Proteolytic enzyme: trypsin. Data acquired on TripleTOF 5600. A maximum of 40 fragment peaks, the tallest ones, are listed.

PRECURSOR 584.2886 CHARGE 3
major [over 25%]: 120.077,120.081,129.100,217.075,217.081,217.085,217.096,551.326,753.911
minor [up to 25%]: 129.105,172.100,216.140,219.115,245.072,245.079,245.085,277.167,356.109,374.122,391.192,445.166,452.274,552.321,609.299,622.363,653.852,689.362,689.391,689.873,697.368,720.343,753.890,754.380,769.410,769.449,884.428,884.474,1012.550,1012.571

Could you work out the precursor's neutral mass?
1749.844 Da, where the mass equals 3 times (m/z − 1.00728).

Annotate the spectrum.
551.326 -> y5 | 622.363 -> y6 | 884.474 -> y8 | 1012.550 -> y9 | 653.852 -> y11^2 | 689.362 -> y12^2 | 753.890 -> y13^2 | 245.079 -> b2 | 374.122 -> b3 | 445.166 -> b4 | 216.140 -> y2-H2O | 356.109 -> b3-H2O | 217.081 -> a2 | 120.081 -> imm(F)

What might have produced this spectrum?
* DEEAFFKDFAVAFSK [almost certain]

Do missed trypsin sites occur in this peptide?
The peptide has 1, after K7.